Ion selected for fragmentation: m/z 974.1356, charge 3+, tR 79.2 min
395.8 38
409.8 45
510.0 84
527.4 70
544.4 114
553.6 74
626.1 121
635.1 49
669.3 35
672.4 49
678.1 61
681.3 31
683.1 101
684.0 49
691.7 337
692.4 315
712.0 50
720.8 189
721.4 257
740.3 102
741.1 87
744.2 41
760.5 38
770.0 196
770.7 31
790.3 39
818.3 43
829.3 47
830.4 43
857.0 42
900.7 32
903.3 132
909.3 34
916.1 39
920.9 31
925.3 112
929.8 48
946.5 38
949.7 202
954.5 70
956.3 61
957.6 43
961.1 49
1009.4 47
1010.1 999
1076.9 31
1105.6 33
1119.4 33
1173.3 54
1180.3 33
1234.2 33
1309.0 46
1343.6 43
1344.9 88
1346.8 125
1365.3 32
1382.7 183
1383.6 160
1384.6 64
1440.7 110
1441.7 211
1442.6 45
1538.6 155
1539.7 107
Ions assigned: 1441.7 is y11; 721.4 is y11(2+); 1538.6 is y12; 770.0 is y12(2+); 527.4 is b3; 681.3 is b5; 409.8 is b6(2+); 510.0 is b8(2+); 1105.6 is b9; 1382.7 is b11; 691.7 is b11(2+); 740.3 is b12(2+); 1343.6 is y11-98; 672.4 is y11-98(2+); 1440.7 is y12-98; 683.1 is b11-18(2+); 1383.6 is b11 iso1; 1442.6 is y11 iso1; 1539.7 is y12 iso1
Likeliest peptide: [TMT6plex]-LALPGHAESYNPPPEYLLS[Phospho]EEER 0.95
Modifications: a TMT 6/10/11-plex tag on the N-terminus and phosphorylation on S19
Molecular formula: C125[13C]4H196N30[15N]O44P
Calculated monoisotopic mass: 2919.3895 Da
Precursor error: -1.5 ppm
Bonds covered: 7 of 22
Protein's organism: Homo sapiens

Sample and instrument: Sample origin: Homo sapiens. The study examines how short (3 h) amino acid withdrawal remodels the phosphoproteome of cytosolic and nuclear fractions of HEK293T cells. Fractionated samples from fed and starved cells were combined by TMT labelling, enriched for phosphopeptides and split into high-pH fractions. Experimental condition: strain: HEK293T; material: cells; extract: phosphopeptide enrichment (Fe-NTA); fraction: 6. Digest: trypsin. Spectra from Orbitrap Fusion Lumos, fragmentation method CID. Low-resolution MS/MS; allow 0.5 m/z on fragment masses.